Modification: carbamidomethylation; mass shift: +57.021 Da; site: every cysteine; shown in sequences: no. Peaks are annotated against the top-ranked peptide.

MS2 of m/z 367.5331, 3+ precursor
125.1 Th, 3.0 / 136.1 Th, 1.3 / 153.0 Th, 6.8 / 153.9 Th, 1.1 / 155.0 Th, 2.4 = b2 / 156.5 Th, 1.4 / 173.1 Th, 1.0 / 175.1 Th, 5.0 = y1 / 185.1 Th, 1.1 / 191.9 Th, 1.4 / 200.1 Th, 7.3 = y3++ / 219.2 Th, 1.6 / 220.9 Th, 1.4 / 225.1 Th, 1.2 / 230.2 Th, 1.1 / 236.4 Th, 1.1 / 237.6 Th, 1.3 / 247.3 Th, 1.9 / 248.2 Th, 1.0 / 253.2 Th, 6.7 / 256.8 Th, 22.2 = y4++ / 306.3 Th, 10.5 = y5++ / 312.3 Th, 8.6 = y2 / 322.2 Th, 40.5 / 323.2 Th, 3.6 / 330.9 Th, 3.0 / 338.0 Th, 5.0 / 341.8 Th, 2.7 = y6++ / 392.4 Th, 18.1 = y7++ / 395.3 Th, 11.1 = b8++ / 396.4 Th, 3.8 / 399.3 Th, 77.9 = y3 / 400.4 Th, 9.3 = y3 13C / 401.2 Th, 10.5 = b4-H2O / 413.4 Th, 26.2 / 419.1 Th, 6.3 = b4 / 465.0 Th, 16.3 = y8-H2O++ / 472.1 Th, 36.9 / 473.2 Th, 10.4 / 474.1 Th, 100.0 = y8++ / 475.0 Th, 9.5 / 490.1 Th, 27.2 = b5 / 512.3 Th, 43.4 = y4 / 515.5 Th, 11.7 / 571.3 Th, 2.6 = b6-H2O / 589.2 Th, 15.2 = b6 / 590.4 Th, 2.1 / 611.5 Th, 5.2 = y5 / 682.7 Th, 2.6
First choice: (+26)-AGYTAVISHR
Confidence in the match: 85%
Not ruled out: none in contention
Modified residues: an acetaldehyde adduct on the N-terminus | Monoisotopic mass: 1099.5774 Da | Error: +0.0 ppm | Intensity explained: 68% | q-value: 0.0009 | Protein: Enolase (eno, P37869)

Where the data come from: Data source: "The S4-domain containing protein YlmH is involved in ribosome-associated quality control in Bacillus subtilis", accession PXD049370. Sample origin: Bacillus subtilis subsp. subtilis str. 168. Sample conditions: strain: 168; material: cells; medium: LB; extract: anti-FLAG affinity pull-down, in-gel tryptic digest. The digesting enzyme was trypsin. The peptides were measured on Q Exactive Plus. Fragment masses are of low resolution, good to about 0.5 m/z.